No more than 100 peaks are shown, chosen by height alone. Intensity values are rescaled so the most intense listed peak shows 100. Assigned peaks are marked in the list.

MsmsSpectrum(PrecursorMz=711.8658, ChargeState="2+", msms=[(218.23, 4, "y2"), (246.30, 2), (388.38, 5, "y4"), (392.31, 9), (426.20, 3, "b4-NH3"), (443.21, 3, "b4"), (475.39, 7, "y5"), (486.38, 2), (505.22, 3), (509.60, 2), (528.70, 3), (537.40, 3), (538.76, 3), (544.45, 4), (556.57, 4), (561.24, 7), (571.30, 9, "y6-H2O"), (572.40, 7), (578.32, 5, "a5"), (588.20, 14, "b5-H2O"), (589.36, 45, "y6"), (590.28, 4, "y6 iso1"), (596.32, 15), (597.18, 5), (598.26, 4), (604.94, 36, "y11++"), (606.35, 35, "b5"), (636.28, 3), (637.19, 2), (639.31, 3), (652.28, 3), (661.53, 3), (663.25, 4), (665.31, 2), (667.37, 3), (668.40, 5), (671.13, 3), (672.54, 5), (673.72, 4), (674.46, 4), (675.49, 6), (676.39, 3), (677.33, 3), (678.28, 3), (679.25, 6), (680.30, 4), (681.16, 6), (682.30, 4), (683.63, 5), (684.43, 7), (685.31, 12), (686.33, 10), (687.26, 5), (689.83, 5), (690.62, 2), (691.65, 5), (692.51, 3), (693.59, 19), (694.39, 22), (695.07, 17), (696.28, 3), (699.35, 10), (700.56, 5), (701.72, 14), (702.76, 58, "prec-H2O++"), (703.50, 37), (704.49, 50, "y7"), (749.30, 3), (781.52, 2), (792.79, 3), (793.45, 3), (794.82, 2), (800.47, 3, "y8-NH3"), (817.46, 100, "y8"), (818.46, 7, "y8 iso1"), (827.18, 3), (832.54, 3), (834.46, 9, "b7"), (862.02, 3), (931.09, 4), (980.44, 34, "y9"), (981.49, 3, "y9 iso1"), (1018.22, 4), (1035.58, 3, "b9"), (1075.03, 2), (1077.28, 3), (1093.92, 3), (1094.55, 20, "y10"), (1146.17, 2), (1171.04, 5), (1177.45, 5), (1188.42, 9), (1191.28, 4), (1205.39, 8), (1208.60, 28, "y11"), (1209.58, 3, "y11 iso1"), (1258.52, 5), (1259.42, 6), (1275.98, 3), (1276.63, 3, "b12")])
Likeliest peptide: TLNNYIDNSGLAK (0.85) / TLNNYIDNSGIAK (0.10)
These differ only by I and L, which have the same mass.
Modified residues: none | Elemental formula: C61H99N17O22 | Calculated mass: 1421.7151 Da | Bond coverage: 10 of 12

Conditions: Species in the dataset: Bathymodiolus thermophilus and Bathymodiolus azoricus. Sample details: material: gill tissue. Protein cleavage by trypsin. Fragments were measured at unit resolution, so match them within 0.5 m/z.